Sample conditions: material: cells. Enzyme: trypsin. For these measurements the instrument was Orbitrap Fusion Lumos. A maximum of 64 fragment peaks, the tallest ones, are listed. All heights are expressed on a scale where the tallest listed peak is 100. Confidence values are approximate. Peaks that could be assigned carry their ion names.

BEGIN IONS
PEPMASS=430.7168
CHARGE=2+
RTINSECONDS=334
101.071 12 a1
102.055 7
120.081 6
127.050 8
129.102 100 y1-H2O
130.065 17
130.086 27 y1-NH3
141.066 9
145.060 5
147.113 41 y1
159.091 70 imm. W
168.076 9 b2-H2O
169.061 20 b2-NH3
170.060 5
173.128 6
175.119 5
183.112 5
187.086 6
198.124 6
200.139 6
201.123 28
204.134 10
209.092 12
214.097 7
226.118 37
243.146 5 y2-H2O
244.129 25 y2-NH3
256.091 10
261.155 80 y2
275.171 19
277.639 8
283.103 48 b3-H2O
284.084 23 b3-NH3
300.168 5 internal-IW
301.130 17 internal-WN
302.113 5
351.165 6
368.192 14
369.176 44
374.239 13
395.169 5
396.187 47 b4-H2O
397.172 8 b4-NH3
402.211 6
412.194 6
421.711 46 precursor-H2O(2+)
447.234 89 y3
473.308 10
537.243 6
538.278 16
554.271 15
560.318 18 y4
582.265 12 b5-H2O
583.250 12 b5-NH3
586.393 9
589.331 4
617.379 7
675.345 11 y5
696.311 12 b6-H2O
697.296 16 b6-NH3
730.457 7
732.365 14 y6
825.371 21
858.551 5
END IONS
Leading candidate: QGDIWNK
Confidence: 99%
Other candidates: none in contention
Mods: none; Precursor mass error: +0.3 ppm; Backbone bonds with an ion: 6 of 6; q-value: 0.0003; Neutral mass: 859.419 Da; Order not shown by the fragments: none